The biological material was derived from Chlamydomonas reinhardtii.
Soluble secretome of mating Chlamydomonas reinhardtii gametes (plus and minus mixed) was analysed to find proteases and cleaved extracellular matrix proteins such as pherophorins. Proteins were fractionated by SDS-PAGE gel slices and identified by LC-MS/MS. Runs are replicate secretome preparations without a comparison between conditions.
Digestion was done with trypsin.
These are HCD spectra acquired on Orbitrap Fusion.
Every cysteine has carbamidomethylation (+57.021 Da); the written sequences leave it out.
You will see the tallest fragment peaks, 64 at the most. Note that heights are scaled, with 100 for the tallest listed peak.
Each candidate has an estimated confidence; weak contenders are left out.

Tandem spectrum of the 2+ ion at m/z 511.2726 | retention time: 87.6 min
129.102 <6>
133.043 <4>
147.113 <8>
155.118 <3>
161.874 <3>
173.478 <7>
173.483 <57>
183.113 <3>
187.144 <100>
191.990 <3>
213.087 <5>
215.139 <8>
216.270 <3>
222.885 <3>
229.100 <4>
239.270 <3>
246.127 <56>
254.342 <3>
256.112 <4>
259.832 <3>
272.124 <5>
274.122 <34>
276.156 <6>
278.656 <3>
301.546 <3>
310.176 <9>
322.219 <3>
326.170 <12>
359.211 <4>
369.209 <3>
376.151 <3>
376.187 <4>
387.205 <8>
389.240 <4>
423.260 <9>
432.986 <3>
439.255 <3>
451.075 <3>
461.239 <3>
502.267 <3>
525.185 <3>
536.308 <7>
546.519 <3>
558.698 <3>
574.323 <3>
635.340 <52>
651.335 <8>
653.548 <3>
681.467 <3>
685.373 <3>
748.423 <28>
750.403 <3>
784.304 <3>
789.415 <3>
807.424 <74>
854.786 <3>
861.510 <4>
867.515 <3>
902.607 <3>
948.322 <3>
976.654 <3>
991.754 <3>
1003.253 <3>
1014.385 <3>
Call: CLIPDLYK
P(correct): 0.99
Modified residues: only the fixed ones
Calculated monoisotopic mass: 1020.5314 Da
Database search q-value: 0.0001
Observed mass: 1020.531 Da
Order not fixed by the main ion series: P4-D5
Assignments:
- a2, 246.127
- y5, 635.340
- b2, 274.122
- y6, 748.423
- internal-IPD, 326.170
- y2, 310.176
- y3, 423.260
- y1, 147.113
- b3, 387.205
- y1-H2O, 129.102
- a3, 359.211
- y7, 861.510
- b2-H2O, 256.112
- a1, 133.043
- p-H2O 2+, 502.267
- internal-LIPD, 439.255
Likely co-fragmented peptide: TIGVDFLEK, 2+, precursor 511.28. Ions: b2 215.139, y2 276.156, y3 389.240, y4 536.308, y5 651.335, y6 750.403, y7 807.424